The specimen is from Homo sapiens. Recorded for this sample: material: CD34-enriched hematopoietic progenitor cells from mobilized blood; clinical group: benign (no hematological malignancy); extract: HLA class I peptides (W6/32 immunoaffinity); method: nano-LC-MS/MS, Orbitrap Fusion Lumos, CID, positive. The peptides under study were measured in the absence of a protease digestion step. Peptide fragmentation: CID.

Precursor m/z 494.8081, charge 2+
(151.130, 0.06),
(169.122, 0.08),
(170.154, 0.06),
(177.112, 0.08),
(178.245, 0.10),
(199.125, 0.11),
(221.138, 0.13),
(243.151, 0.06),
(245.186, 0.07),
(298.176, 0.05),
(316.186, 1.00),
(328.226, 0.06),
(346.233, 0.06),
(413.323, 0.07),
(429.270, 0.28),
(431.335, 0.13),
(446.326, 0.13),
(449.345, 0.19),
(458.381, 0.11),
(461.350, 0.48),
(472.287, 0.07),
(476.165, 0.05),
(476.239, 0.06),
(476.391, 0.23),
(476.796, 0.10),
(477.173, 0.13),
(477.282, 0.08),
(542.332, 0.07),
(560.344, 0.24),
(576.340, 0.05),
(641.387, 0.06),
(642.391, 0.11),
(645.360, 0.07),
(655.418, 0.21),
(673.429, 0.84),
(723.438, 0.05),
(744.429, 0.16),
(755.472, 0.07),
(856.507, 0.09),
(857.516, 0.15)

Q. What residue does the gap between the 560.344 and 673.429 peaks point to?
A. Gap 113.085: leucine or isoleucine (L/I), residue mass 113.084.

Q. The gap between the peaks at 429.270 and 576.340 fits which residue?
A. Subtraction gives 147.070, which matches the residue mass of phenylalanine (F) (147.068).

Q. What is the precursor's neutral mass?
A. Taking the proton mass 1.00728 off the m/z and then multiplying by 2 gives 987.602 Da.

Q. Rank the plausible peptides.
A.
* ILSVFIPSL	confident

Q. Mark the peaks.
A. y_3-18 (298.18); y_3 (316.19); y_4 (429.27); b_5-18 (542.33); b_5 (560.34); y_5 (576.34); b_6-18 (655.42); b_6 (673.43); y_7-18 (744.43); b_8 (857.52)

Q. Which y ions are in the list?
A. y3, y4 and y5.

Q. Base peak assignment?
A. At m/z 316.186: y_3, corresponding to the last 3 residues (PSL), charge 1+.